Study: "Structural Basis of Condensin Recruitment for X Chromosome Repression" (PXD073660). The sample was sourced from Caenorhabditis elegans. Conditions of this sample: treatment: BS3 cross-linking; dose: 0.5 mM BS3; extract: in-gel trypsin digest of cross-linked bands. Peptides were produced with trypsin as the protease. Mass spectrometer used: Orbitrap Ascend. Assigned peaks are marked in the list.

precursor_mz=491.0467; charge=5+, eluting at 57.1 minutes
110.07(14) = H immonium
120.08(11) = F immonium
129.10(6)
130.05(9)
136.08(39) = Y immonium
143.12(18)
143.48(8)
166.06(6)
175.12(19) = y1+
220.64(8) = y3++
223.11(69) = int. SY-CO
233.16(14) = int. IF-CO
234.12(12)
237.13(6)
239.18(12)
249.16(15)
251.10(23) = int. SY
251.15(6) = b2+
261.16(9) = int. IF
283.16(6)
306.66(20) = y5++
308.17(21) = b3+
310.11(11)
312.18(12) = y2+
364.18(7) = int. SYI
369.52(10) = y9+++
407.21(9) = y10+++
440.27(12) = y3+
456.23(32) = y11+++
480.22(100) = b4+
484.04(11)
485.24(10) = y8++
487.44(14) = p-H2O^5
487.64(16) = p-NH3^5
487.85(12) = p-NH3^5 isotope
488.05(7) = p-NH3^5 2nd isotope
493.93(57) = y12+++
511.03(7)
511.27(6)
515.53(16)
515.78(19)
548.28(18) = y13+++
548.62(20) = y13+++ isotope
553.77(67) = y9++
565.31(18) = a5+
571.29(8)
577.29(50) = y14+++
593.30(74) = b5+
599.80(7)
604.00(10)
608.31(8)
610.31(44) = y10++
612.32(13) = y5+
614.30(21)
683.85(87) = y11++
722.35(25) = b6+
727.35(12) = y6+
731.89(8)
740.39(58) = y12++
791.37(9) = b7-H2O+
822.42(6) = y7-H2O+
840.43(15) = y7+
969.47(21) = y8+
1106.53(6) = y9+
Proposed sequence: IHGD(+57.02)LESYIFLHELDGDKHR
Match probability: 0.40
Next best: IH(+57.02)GDLESYIFLHELDGDKHR, 0.20; (+57.02)-IHGDLESYIFLHELDGDKHR, 0.15
Positional isomers that this scan does not fully resolve.
Neutral mass: 2450.197 Da